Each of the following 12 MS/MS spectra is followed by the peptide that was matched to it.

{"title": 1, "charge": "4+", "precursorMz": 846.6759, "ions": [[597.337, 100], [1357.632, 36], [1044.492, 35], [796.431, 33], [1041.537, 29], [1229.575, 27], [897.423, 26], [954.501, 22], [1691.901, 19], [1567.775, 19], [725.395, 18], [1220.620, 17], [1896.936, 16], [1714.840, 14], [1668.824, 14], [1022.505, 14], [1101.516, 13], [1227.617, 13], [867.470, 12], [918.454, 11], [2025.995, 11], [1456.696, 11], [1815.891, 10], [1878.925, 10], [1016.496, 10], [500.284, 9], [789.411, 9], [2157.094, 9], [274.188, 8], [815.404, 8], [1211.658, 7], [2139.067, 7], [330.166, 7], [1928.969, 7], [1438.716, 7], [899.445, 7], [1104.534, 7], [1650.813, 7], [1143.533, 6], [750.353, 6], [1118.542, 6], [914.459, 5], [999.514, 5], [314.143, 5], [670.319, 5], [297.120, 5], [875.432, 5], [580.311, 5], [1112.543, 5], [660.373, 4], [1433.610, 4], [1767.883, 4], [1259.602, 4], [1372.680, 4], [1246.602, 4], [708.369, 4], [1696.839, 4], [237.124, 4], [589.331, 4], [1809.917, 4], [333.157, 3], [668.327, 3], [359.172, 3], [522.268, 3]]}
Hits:
- VETPTGTVSGATARPDGAVEFLWSSAAQPPEVR | 0.90
Calculated mass: 3382.6793 Da | Precursor mass error: -1.4 ppm | Intensity explained: 47% | From protein: Prolyl endopeptidase (SRIMR7_18080, A0ABY3Z171) | Order not fixed by the main ion series: V1-T3, P4-A18, P30-E31, V32-R33
Peak labels:
y2 274.188
b3 330.166
y4 500.284
y5-NH3 580.311
y5 597.337
b7-H2O 668.327
y6-NH3 708.369
y6 725.395
y7 796.431
y8 867.470
y9 954.501
b21++ 1022.505
y10 1041.537
y11 1227.617
b18-H2O 1650.813
b18 1668.824
b19 1767.883
b20-H2O 1878.925
b20 1896.936
b21-H2O 2025.995
b22-H2O 2139.067
b22 2157.094

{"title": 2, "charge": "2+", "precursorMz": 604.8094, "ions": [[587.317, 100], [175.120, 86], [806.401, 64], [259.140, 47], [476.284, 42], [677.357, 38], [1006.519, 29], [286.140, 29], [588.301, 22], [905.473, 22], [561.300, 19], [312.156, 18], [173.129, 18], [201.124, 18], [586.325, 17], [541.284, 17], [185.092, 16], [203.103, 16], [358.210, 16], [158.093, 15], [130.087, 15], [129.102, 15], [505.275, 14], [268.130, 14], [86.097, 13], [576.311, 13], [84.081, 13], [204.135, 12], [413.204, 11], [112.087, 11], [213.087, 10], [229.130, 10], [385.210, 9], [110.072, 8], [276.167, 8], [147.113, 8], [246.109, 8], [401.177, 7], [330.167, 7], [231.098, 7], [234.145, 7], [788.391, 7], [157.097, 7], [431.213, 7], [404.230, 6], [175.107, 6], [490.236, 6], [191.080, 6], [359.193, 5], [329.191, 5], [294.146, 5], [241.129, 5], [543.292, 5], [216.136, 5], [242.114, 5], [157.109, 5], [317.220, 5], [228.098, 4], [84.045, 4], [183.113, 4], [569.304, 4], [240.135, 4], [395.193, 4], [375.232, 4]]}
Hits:
- TTTVETATATGR | 0.98
Calculated mass: 1207.6044 Da | Precursor mass error: -0.2 ppm | Intensity explained: 43% | From protein: ATP synthase subunit beta (atpD, A0ABY3YZ45) | Order not fixed by the main ion series: A9-G11
Peak labels:
imm. E-H2O 84.045
imm. R-NH3 112.087
y1-H2O 157.109
y1-NH3 158.093
a2 175.107
y1 175.120
b2-H2O 185.092
b2 203.103
b3-H2O 286.140
int. TVE-H2O 312.156
int. TVE 330.167
b4-H2O 385.210
y8-NH3++ 395.193
y4 404.230
int. TTVE 431.213
y5 505.275
y6 576.311
y7 677.357
y8-H2O 788.391
y8 806.401
y9 905.473
y10 1006.519

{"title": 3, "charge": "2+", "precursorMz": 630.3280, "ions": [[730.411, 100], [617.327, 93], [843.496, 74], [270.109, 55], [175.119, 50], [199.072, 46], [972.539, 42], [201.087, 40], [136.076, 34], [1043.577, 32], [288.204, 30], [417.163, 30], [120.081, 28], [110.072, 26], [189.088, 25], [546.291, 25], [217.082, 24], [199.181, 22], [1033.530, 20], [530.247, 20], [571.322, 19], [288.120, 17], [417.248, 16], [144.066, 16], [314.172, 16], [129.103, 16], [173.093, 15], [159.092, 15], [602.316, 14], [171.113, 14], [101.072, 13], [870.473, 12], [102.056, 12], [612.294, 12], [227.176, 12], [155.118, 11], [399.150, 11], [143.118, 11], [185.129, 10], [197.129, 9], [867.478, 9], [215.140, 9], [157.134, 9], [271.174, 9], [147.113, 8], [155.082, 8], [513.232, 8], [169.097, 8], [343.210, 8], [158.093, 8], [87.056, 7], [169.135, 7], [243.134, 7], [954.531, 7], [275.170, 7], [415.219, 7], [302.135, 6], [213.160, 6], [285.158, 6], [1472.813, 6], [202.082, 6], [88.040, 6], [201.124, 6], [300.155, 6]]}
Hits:
- DTAELLAEELR | 0.99
Calculated mass: 1258.6405 Da | Precursor mass error: +0.8 ppm | Intensity explained: 71% | From protein: Glucose-6-phosphate dehydrogenase subunit (SRIMR7_31465, A0ABY3Z8Q1) | Order not fixed by the main ion series: D1-T2
Peak labels:
a1 88.040
imm. E 102.056
int. TA-H2O 155.082
int. LA-CO 157.134
y1-NH3 158.093
int. TA 173.093
y1 175.119
int. LA 185.129
a2 189.088
b2-H2O 199.072
int. LL-CO 199.181
int. AE 201.087
int. EL-CO 215.140
b2 217.082
int. LL 227.176
int. EL 243.134
b3-H2O 270.109
y2-NH3 271.174
b3 288.120
y2 288.204
int. TAE 302.135
int. AEL 314.172
b4-H2O 399.150
int. TAEL 415.219
b4 417.163
y3 417.248
b5 530.247
y4 546.291
y5 617.327
y6 730.411
y7 843.496
y8-H2O 954.531
y8 972.539
y9 1043.577

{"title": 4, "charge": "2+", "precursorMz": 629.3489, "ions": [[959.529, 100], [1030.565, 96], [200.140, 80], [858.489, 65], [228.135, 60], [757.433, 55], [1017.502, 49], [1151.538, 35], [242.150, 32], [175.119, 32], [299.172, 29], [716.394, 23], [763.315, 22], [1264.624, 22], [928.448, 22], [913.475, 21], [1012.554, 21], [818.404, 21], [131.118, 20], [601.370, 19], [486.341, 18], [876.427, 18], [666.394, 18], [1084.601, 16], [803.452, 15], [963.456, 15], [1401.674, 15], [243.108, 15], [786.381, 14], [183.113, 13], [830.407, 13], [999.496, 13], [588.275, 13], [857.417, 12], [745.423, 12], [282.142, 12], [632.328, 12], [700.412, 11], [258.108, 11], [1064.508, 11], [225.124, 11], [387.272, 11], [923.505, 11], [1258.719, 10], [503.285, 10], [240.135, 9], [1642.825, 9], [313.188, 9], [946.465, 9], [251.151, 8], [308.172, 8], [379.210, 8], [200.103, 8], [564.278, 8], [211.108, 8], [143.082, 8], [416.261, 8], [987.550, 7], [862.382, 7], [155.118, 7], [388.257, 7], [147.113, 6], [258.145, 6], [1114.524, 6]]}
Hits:
- NLATTGGNLLQR | 0.99
Calculated mass: 1256.6837 Da | Precursor mass error: -0.4 ppm | Intensity explained: 47% | From protein: 4-hydroxybenzoyl-CoA reductase subunit beta (hcrB2, A0ABY3ZBE9) | Order not fixed by the main ion series: N1-L2, G7-L9, L10-Q11
Peak labels:
y1 175.119
a2 200.140
b2-NH3 211.108
b2 228.135
int. LQ 242.150
b3-NH3 282.142
b3 299.172
y3 416.261
y6 700.412
y7 757.433
y8 858.489
y9 959.529
y10-H2O 1012.554
y10 1030.565

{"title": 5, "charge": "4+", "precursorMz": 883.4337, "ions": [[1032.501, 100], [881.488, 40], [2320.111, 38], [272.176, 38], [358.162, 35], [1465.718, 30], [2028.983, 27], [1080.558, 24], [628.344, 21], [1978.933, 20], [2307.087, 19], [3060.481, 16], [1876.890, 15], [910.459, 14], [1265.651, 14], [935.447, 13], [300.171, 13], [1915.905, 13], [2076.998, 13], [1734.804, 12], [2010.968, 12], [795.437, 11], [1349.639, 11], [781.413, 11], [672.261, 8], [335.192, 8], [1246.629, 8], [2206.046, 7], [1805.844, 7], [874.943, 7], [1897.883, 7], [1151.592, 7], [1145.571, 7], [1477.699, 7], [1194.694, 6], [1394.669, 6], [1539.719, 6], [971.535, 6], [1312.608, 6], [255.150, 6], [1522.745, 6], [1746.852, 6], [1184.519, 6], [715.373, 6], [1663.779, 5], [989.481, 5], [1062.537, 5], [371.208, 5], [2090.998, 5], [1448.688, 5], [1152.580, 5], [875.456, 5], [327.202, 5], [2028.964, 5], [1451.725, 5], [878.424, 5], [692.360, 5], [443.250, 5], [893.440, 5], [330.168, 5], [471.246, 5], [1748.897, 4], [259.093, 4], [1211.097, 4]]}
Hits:
- VEELPYSQTDFHHAKPIYETLPGWSEDITK | 0.90
Calculated mass: 3529.7042 Da | Precursor mass error: +0.4 ppm | Intensity explained: 26% | From protein: Adenylosuccinate synthetase (purA2, A0ABY3Z3R6) | Order not fixed by the main ion series: V1-E3, P5-K15, P16-E19, T20-L21, W24-K30
Peak labels:
a3 330.168
b3 358.162
a4 443.250
b4 471.246
int. PGWSED 672.261
y15++ 874.943
y7 878.424
y8 935.447
y9 1032.501
y11 1246.629
y26 3060.481

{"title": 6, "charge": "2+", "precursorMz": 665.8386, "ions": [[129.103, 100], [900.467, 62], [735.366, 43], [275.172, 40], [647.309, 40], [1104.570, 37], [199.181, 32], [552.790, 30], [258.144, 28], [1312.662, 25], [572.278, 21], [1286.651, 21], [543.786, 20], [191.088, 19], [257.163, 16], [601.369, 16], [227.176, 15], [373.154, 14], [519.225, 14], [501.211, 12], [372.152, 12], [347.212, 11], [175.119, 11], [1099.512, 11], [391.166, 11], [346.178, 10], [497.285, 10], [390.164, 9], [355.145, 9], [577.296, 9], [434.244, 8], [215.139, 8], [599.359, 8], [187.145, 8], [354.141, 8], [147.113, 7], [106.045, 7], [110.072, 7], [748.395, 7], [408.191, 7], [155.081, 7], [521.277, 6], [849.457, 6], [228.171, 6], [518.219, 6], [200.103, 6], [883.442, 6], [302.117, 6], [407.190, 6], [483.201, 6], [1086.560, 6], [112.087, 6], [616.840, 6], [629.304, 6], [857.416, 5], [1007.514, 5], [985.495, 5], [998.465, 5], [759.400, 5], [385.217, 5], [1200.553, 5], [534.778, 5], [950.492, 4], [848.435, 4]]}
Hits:
- ITTDTARPEGGGR | 0.90
Calculated mass: 1329.6637 Da | Precursor mass error: -0.8 ppm | Intensity explained: 17% | From protein: DUF3017 domain-containing protein (SRIMR7_15405, A0ABY3YZS8) | Order not fixed by the main ion series: I1-T2, T3-D4, T5-R7, P8-E9
Peak labels:
imm. R-NH3 112.087
y1 175.119
a2 187.145
b2 215.139
y6 572.278
b7 759.400
y9-NH3 883.442
y9 900.467
b9 985.495
y10-NH3 998.465
y11-NH3 1099.512
y12-NH3 1200.553

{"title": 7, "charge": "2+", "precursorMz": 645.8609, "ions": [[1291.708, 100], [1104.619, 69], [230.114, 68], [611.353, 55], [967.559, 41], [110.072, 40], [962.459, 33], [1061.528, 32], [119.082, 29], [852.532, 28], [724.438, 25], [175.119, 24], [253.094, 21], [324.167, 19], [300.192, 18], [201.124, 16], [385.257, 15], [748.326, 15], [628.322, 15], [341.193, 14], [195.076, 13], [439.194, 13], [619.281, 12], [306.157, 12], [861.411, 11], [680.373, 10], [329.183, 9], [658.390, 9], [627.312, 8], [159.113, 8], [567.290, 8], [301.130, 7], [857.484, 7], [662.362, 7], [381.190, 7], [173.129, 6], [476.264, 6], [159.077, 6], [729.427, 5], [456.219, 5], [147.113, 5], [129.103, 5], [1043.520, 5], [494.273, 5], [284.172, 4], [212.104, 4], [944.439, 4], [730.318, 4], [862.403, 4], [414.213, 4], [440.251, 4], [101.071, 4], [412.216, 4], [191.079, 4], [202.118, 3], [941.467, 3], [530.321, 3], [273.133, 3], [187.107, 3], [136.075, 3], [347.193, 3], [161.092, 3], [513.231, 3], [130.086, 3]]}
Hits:
- SVHDKLPEPLR | 0.99
Calculated mass: 1289.7092 Da | Precursor mass error: -1.5 ppm | Intensity explained: 44% | From protein: Peptide chain release factor 1 (SRIMR7_36285, A0ABY3ZBE1) | Order not fixed by the main ion series: S1-V2, P7-E8, P9-L10
Peak labels:
imm. H 110.072
a2 159.113
y1 175.119
b2 187.107
int. HD 253.094
b3-H2O 306.157
b3 324.167
int. HDK 381.190
y3 385.257
b4 439.194
int. HDKL 494.273
b5 567.290
y5 611.353
b6-H2O 662.362
b6 680.373
y6 724.438
y7 852.532
y8 967.559
y9 1104.619

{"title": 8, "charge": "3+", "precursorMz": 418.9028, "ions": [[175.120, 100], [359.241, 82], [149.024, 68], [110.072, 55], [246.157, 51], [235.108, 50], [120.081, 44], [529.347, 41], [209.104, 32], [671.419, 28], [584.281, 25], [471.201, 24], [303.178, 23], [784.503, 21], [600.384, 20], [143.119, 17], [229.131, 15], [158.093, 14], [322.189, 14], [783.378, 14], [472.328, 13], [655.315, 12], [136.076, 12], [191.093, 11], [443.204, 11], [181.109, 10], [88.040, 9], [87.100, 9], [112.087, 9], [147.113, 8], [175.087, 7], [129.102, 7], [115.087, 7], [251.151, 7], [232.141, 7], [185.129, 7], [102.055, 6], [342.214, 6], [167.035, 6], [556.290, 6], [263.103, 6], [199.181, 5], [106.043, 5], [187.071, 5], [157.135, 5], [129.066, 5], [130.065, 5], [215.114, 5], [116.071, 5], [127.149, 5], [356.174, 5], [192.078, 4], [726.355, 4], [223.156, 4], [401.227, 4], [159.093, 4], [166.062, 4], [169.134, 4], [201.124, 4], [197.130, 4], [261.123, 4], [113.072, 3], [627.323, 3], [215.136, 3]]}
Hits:
- DFAHLAAGLLAR | 0.99
Calculated mass: 1253.6881 Da | Precursor mass error: -1.2 ppm | Intensity explained: 74% | From protein: DNA ligase-like protein (SRIMR7_20330, A0ABY3Z3G5) | Order not fixed by the main ion series: D1-F2, A3-H4
Peak labels:
a1 88.040
imm. H 110.072
imm. R-NH3 112.087
imm. F 120.081
int. AG 129.066
int. LA-CO 157.135
y1-NH3 158.093
y1 175.120
int. AH-CO 181.109
int. LA 185.129
int. AH 209.104
int. HL-CO 223.156
y2-NH3 229.131
a2 235.108
y2 246.157
int. HL 251.151
b2 263.103
int. AHL 322.189
y3-NH3 342.214
int. FAH 356.174
y3 359.241
a4 443.204
b4 471.201
y4 472.328
y5 529.347
a5 556.290
b5 584.281
y6 600.384
a6 627.323
b6 655.315
y7 671.419
b7 726.355
b8 783.378
y8 784.503

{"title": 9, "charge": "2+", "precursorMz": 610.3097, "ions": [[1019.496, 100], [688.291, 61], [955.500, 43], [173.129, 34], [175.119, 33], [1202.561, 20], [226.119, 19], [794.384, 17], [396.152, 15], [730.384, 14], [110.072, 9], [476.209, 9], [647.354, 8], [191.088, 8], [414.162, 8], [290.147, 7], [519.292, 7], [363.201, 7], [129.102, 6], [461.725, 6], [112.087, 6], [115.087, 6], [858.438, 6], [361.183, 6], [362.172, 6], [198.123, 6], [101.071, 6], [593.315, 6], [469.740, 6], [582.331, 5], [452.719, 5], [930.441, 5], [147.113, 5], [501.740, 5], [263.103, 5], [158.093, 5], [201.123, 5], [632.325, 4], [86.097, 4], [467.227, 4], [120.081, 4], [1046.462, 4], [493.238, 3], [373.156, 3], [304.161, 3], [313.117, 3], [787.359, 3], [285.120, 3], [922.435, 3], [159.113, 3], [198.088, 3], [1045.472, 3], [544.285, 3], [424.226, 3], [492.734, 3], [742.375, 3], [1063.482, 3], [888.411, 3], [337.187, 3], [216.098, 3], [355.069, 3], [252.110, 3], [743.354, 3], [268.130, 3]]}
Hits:
- TVPQM(ox)QGVTSR | 0.95
Calculated mass: 1218.6027 Da | Precursor mass error: +1.8 ppm | Intensity explained: 50% | From protein: Major membrane protein I (mmpI2, A0ABY3YUV1) | Order not fixed by the main ion series: T1-V2, G7-V8, T9-S10
Peak labels:
imm. Q 101.071
imm. R-NH3 112.087
y1-NH3 158.093
a2 173.129
y1 175.119
b2 201.123
y3 363.201
int. PQM(ox) 373.156
y8-H2O++ 452.719
y8++ 461.725
y9-NH3++ 501.740
y5 519.292
y6 647.354
y7-CH4SO 730.384
y7 794.384
y8 922.435
y9-CH4SO 955.500
y9 1019.496

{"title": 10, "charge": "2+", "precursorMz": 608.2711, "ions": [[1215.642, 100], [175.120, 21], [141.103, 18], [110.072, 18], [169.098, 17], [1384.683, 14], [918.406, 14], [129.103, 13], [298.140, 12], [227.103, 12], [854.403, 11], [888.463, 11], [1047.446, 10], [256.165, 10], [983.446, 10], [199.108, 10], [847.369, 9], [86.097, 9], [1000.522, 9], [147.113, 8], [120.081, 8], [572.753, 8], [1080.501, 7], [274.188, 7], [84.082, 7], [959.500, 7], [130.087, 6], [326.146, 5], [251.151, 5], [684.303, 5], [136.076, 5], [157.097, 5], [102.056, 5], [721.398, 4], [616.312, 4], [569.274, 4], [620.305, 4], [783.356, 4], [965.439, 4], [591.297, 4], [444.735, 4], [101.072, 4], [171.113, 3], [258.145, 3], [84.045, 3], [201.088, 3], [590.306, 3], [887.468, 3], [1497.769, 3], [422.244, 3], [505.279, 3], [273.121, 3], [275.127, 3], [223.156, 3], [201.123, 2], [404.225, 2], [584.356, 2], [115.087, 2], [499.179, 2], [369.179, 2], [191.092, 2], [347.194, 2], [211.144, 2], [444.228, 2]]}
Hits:
- APEAYDM(ox)FQK | 0.99
Calculated mass: 1214.5278 Da | Precursor mass error: -0.1 ppm | Intensity explained: 39% | From protein: Formaldehyde dismutase (fdm1, A0ABY3YVS7) | Order not fixed by the main ion series: F8-Q9
Peak labels:
imm. E-H2O 84.045
imm. K-NH3 84.082
imm. Q 101.072
imm. E 102.056
imm. F 120.081
y1-H2O 129.103
y1-NH3 130.087
imm. Y 136.076
a2 141.103
y1 147.113
b2 169.098
y2-NH3 258.145
b3 298.140
b4 369.179
y3 422.244
y4-CH4SO 505.279
y4 569.274
y9++ 572.753
y5-CH4SO 620.305
y5 684.303
y6 847.369
y7-CH4SO 854.403
y7 918.406
y8-CH4SO 983.446
y8 1047.446
y9-CH4SO 1080.501

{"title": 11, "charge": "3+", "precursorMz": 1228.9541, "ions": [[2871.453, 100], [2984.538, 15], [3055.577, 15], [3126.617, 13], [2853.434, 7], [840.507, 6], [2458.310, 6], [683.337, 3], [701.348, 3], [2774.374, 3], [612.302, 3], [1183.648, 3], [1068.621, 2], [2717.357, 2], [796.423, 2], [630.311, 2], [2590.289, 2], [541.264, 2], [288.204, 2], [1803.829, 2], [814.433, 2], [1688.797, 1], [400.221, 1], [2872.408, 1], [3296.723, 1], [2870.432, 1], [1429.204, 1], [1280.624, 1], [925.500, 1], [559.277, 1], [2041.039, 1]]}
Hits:
- TEASGLAALPGGAGSQYLAVSQSAAQDDIDRPVAELR | 0.90
Calculated mass: 3683.8391 Da | Precursor mass error: +0.4 ppm | Intensity explained: 92% | From protein: 15-cis-phytoene desaturase (pds2, A0ABY3YW43) | Order not fixed by the main ion series: T1-S4, G5-L6, G12-L18, A19-D27, I29-D30, R31-E35, L36-R37
Peak labels:
y2 288.204
y3-NH3 400.221
b6-H2O 541.264
b6 559.277
b7-H2O 612.302
b7 630.311
b8-H2O 683.337
b8 701.348
b9-H2O 796.423
b9 814.433
y7 840.507
y9 1068.621
y10 1183.648
y19 2041.039
y26 2717.357
y27 2774.374
y28-H2O 2853.434
y28 2871.453
y29 2984.538
y30 3055.577
y31 3126.617
y33 3296.723

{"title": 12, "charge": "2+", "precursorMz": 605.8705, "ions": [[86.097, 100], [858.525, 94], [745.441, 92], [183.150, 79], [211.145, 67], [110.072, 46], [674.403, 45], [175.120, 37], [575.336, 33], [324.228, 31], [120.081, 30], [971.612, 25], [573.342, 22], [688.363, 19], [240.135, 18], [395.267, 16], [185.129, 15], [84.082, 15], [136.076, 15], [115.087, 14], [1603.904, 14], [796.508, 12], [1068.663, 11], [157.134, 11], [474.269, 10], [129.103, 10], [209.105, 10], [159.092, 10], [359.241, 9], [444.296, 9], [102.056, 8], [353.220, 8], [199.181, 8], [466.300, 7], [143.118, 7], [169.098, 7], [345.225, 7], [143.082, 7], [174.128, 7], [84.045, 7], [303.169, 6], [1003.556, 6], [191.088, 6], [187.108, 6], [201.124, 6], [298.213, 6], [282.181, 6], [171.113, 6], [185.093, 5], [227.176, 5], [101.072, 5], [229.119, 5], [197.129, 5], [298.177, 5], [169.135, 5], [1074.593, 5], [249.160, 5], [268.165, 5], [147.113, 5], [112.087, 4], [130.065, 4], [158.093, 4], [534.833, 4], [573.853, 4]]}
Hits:
- AAPLLAVMVAVR | 0.99
Calculated mass: 1209.7267 Da | Precursor mass error: -0.2 ppm | Intensity explained: 70% | From protein: Enterobactin exporter EntS (SRIMR7_00920, A0ABY3YRZ5) | Order not fixed by the main ion series: A10-V11
Peak labels:
imm. L/I 86.097
imm. R-NH3 112.087
a2 115.087
b2 143.082
int. AV-CO 143.118
int. LA-CO 157.134
y1-NH3 158.093
int. AP 169.098
int. AV 171.113
y1 175.120
int. PL-CO 183.150
int. LA 185.129
int. LL-CO 199.181
int. PL 211.145
int. LL 227.176
b3 240.135
int. APL 282.181
int. LLA 298.213
int. PLL 324.228
y3 345.225
b4 353.220
int. APLL 395.267
y4 444.296
b5 466.300
y10++ 534.833
y5 575.336
y6 674.403
y7 745.441
y8 858.525
y9 971.612
y10 1068.663

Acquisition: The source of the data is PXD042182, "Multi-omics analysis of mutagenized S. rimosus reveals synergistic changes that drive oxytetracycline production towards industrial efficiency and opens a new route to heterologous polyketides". Sample source (organism): Streptomyces rimosus subsp. rimosus. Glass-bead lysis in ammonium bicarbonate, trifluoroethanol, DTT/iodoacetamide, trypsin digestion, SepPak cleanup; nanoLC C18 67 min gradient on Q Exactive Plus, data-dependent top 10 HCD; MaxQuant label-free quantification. Digestion: trypsin. The software merged each recognised isotope cluster into one peak at charge 1.